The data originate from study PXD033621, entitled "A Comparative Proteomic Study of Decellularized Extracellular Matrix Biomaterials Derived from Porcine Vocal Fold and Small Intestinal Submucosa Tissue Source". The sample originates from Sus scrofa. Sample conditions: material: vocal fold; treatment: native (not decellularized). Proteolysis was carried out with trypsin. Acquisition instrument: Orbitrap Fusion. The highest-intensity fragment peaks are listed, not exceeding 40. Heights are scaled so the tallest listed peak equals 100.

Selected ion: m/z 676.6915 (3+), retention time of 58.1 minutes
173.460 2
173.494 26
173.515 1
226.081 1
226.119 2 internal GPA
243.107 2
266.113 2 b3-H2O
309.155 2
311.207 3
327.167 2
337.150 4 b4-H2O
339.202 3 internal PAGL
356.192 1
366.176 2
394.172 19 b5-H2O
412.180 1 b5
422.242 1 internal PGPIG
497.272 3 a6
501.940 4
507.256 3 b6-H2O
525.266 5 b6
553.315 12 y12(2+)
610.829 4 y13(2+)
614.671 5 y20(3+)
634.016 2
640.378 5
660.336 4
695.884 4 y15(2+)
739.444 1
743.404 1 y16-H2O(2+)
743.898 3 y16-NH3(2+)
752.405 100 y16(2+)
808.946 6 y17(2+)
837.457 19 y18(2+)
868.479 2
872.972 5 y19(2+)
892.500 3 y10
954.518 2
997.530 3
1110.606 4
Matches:
1. EGPAGLP(ox)GIDGRPGPIGPAGAR, tentative